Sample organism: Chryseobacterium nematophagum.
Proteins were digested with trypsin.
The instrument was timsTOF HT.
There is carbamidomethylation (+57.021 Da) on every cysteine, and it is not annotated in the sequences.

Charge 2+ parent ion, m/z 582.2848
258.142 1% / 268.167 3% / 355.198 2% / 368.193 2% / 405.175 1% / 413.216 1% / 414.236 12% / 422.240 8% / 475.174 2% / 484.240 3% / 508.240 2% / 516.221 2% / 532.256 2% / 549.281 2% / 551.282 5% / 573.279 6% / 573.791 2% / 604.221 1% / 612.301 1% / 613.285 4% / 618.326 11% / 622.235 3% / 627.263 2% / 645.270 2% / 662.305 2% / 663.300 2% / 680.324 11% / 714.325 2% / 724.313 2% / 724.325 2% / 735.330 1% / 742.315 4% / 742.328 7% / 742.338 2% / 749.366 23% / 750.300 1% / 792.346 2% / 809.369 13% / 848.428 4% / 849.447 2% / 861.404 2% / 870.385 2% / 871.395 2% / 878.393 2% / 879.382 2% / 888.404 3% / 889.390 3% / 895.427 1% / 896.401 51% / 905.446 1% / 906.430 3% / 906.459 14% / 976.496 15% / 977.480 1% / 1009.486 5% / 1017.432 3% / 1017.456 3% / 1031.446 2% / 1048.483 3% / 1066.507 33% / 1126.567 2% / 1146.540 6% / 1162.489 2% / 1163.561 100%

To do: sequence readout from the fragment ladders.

In neutral form, the 2+ precursor at m/z 582.2848 has a mass of 1162.555 Da.

Here is the y series, read from the C-terminus and starting from water plus a proton (19.018):
y? 422.240: +403.222 = a gap, left open
y? 551.282: +129.042 = E
y? 680.324: +129.042 = E
y? 809.369: +129.045 = E
y? 896.401: +87.032 = S
y? 1009.486: +113.085 = L/I
y? 1066.507: +57.021 = G
How far from the last y ion to MH+? 97.06 = P

The b-ion series, read from the N-terminus, with a start of 1.007 (one proton):
b? 268.167: +267.160 = a gap, left open
b? 355.198: +87.031 = S
b? 484.240: +129.042 = E
b? 613.285: +129.045 = E
b? 742.328: +129.043 = E
b? 889.390: +147.062 = F
b? 1017.456: +128.066 = Q
End of the b ladder to MH+ - H2O: 128.10 = K

Match = PGISEEEFQK, mass (calc.) = 1162.551 Da. The ladders do not distinguish L from I.

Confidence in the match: 0.99
Peaks accounted for:
y2-NH3 258.142
b3 268.167
b4 355.198
internal EFQ 405.175
y3 422.240
b5 484.240
y4 551.282
parent-H2O++ 573.279
b6 613.285
y5-NH3 663.300
y5 680.324
b7-H2O 724.313
b7 742.328
y6-NH3 792.346
y6 809.369
a8 861.404
b8-H2O 871.395
y7-H2O 878.393
y7-NH3 879.382
b8 889.390
y7 896.401
y8 1009.486
b9 1017.456
y9 1066.507
parent 1163.561